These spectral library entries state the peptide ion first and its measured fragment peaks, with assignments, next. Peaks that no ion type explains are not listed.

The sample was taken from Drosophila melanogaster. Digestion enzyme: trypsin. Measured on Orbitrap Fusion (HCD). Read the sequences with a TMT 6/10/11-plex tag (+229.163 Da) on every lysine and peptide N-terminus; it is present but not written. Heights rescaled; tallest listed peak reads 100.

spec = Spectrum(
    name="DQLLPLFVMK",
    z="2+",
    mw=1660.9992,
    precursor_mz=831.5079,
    mz=np.array([120.081, 183.149, 211.144, 230.170, 242.150, 345.197, 358.212, 376.275, 445.260, 457.279, 473.255, 490.288, 507.316, 558.345, 586.339, 606.385, 671.429, 699.424, 753.453, 866.535, 881.567, 909.562, 963.589, 1056.629, 1076.672, 1155.695, 1189.757]),
    relInt=np.array([33, 11, 11, 100, 7, 29, 13, 87, 14, 4, 62, 4, 33, 35, 90, 18, 16, 88, 19, 9, 2, 14, 82, 12, 14, 5, 3]),
    annotation=["imm(F)", "internal-LP-CO", "internal-LP", "intact tag", "internal-QL", "b1", "internal-PLF", "y1", "a2", "internal-PLFV", "b2", "y2-NH3", "y2", "a3", "b3", "y3", "a4", "b4", "y4", "y5", "a6", "b6", "y6", "b7", "y7", "b8", "y8"]
)
Confidence: 0.99